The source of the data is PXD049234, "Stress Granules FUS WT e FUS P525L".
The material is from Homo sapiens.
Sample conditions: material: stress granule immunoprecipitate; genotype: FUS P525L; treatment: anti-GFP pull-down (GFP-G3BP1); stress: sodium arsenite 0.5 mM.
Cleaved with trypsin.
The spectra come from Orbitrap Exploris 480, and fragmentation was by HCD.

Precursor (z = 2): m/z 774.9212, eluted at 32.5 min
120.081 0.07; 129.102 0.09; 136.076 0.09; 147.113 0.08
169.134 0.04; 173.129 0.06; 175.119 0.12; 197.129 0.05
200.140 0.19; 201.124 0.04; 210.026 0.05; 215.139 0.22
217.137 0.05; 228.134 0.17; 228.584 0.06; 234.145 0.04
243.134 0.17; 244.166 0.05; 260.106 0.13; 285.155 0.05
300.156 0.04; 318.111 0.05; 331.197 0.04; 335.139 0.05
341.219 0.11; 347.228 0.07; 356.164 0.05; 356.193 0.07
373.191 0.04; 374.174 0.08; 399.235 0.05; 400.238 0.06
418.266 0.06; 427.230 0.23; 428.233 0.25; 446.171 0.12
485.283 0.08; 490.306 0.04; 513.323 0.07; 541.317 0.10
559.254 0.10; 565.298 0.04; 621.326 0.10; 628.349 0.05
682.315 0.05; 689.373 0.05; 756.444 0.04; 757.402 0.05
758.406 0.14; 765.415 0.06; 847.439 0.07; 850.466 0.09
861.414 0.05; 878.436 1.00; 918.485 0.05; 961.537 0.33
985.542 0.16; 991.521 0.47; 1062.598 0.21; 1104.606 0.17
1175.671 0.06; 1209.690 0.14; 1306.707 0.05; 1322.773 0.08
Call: EIMLTPVTVAYSPK
Confidence: 99%
PTMs: none; Formula: C71H117N15O21S; Precursor error: +0.6 ppm; Explained intensity: 20%; Bonds covered: 8 of 13; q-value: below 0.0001; Protein match: M-phase phosphoprotein 9 (MPHOSPH9, Q99550); Residues: 973-986; Organism: Homo sapiens; Neutral mass: 1547.828 Da
Ion assignments:
y1-H2O	129.102
immonium Y	136.076
y1	147.113
a2	215.139
b2	243.134
y2	244.166
y3	331.197
b3-H2O	356.164
b3	374.174
y5	565.298
y7	765.415
y9	961.537
y11	1175.671
y12	1306.707